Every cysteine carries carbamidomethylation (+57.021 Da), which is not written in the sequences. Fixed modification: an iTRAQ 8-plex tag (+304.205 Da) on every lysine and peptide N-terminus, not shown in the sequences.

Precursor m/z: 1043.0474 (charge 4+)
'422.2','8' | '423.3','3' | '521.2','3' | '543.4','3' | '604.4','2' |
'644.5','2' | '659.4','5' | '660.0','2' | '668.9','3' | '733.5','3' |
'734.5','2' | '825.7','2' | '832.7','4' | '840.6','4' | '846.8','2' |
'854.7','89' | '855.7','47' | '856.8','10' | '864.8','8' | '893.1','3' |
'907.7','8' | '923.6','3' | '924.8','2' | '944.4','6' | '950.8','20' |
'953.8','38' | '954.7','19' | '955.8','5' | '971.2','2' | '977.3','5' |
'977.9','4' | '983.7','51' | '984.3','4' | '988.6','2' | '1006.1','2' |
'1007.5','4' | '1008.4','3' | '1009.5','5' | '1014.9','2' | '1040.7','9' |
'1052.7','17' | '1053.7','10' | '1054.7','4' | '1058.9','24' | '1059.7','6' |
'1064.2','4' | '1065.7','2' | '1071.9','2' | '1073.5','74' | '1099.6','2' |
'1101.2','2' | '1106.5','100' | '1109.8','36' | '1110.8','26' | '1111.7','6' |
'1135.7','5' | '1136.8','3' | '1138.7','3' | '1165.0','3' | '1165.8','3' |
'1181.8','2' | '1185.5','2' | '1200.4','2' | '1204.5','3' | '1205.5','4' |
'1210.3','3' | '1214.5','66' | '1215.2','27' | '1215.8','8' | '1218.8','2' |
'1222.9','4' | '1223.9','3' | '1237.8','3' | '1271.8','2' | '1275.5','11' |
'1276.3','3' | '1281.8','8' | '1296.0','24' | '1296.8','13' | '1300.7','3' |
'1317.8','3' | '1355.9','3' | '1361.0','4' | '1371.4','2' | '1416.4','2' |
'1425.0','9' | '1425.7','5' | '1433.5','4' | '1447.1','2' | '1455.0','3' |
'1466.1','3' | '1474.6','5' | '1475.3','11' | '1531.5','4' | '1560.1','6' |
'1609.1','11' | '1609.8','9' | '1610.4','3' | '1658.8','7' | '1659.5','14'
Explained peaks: 543.4 y_5 | 644.5 y_6 +T | 854.7 y_8 +PI | 953.8 y_9 +V | 1052.7 y_10 +V | 1109.8 y_11 +G | 1222.9 y_12 +L | 923.6 b_5 | 1135.7 b_7 +LV | 1058.9 b_16^2+ | 1214.5 b_19^2+ +PDV | 1296.0 b_20^2+ +Y | 1425.0 b_22^2+ +EE | 1609.1 b_26^2+ | 1317.8 b_9-H2O | 855.7 y_8 isotope | 924.8 b_5 isotope | 954.7 y_9 isotope | 1053.7 y_10 isotope | 1110.8 y_11 isotope | 1136.8 b_7 isotope | 1223.9 y_12 isotope
Top candidate: TGEEW[+15.9949]LVTVQDTEAHVPDVYEEVLGVVPITTLGPR (prob. 0.25); TGEEWLVTVQDTEAH[+15.9949]VPDVYEEVLGVVPITTLGPR (prob. 0.05); something unlisted (prob. 0.70)
Precursor neutral mass: 4168.160 Da

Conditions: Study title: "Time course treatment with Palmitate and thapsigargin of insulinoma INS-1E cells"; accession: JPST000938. The analysed material came from Rattus rattus. Sample conditions: material: INS-1E insulinoma cells; strain: INS-1E. Peptides were produced with trypsin as the protease. The mass spectrometer used was LTQ Orbitrap Velos, with CID as the fragmentation method. The fragment scans are low resolution (about ±0.5 m/z).